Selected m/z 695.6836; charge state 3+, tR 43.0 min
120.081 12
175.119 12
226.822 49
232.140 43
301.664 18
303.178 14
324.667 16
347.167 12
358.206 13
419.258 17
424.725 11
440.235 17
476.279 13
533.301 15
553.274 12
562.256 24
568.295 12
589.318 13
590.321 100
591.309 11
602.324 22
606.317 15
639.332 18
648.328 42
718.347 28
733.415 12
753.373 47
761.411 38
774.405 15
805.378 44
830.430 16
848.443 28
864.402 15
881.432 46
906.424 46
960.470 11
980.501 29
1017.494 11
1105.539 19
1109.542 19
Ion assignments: 175.12 (y1 +R), 303.18 (y2 +Q), 440.24 (y3 +H), 568.30 (y4 +Q), 639.33 (y5 +A), 753.37 (y6 +N), 881.43 (y7 +Q), 980.50 (y8 +V), 1109.54 (y9 +E), 419.26 (b1 +(tmtpro)-N), 533.30 (b2 +N), 648.33 (b3 +S(fo)), 761.41 (b4 +L), 848.44 (b5 +S), 1105.54 (b7 +QE), 864.40 (y7-17), 830.43 (b5-18), 733.42 (a4)
Possible identities:
* (tmtpro)-NNS(fo)LSQEVQNAQHQR, 90%
Formula: C78[13C]7H138N28[15N]2O31
Monoisotopic mass: 2084.0320 Da
Precursor mass error: -1.4 ppm
Bond coverage: 14 of 14
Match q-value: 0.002
Measured neutral mass: 2084.029 Da
Residues whose order the peaks leave open: none

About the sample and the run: The digestion used trypsin. The instrument in this experiment was Orbitrap Fusion Lumos.